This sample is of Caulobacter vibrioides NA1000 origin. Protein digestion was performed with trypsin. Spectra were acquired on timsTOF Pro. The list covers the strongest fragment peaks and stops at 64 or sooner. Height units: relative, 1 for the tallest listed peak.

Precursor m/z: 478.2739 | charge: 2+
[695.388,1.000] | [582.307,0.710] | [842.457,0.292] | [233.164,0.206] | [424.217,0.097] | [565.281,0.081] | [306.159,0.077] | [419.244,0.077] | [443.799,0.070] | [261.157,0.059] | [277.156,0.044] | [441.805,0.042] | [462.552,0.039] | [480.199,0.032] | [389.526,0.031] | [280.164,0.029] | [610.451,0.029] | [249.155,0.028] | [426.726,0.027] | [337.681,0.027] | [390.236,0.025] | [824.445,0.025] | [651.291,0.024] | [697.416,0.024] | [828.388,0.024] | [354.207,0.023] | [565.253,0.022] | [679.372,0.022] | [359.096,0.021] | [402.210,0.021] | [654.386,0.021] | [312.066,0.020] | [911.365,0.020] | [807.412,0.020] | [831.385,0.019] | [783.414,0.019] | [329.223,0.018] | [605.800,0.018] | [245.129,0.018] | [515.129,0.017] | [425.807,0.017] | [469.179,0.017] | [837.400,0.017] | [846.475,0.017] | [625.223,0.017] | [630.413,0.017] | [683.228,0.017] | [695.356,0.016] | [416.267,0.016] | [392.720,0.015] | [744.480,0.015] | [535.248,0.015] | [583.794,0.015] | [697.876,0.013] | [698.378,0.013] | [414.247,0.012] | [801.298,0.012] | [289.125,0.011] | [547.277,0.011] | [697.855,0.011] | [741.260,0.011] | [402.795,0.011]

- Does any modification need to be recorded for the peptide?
  Negative.

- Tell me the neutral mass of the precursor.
  954.533 Da, which is the difference m/z − 1.00728 multiplied by 2.

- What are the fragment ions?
  233.164 → a(2)
245.129 → internal LM
261.157 → b(2)
277.156 → internal IY
306.159 → y(2)
390.236 → internal IYL
402.210 → y(3)-NH3
419.244 → y(3)
565.281 → y(4)-NH3
582.307 → y(4)
695.388 → y(5)
842.457 → y(6)

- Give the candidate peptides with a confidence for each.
  LFIYLMR [almost certain]